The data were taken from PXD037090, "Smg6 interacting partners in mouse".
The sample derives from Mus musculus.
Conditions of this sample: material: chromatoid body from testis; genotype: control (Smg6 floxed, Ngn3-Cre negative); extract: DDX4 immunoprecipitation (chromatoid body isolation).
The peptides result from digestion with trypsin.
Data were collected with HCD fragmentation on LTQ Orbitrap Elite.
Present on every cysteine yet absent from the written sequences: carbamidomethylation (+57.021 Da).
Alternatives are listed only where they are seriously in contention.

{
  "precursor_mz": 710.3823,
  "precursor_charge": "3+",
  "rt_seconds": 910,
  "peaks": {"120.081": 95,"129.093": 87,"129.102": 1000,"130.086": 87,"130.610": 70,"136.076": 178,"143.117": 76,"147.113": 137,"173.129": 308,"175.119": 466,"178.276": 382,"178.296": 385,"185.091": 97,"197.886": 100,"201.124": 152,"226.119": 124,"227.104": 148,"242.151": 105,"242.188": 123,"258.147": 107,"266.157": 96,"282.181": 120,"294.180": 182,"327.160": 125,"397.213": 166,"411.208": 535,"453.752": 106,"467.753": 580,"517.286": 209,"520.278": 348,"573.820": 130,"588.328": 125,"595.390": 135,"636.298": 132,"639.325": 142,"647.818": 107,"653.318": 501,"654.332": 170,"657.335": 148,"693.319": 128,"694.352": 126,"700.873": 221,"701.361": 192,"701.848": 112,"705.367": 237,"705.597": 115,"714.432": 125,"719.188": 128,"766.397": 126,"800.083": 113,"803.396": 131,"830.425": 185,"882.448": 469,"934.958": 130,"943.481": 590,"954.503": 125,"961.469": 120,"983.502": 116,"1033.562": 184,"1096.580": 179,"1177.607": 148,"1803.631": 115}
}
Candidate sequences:
- KLCNHPALVLTPQHPEFK, 99%
Molecular formula: C97H153N27O25S | Calculated mass: 2128.1252 Da | Error: -0.0 ppm | Backbone bonds with an ion: 11 of 17 | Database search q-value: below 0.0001 | From protein: B-TFIID TATA-box binding protein associated factor 1 (Btaf1, E9QAE3) | Protein positions: 1576-1593 | Protein's organism: Mus musculus | Order not shown by the fragments: K1-L2, C3-H5, P6-A7, P12-Q13, P15-E16
Fragment ions: {"120.081": "imm. F", "129.102": "y1-H2O", "130.086": "y1-NH3", "147.113": "y1", "242.188": "b2", "282.181": "int. PAL", "294.180": "y2", "327.160": "b5++", "411.208": "b7++", "467.753": "b8++", "517.286": "b9++", "520.278": "y4", "573.820": "b10++", "636.298": "b5-NH3", "639.325": "y5-H2O", "653.318": "b5", "657.335": "y5", "803.396": "b7-H2O", "882.448": "y7", "983.502": "y8", "1033.562": "b9", "1096.580": "y9"}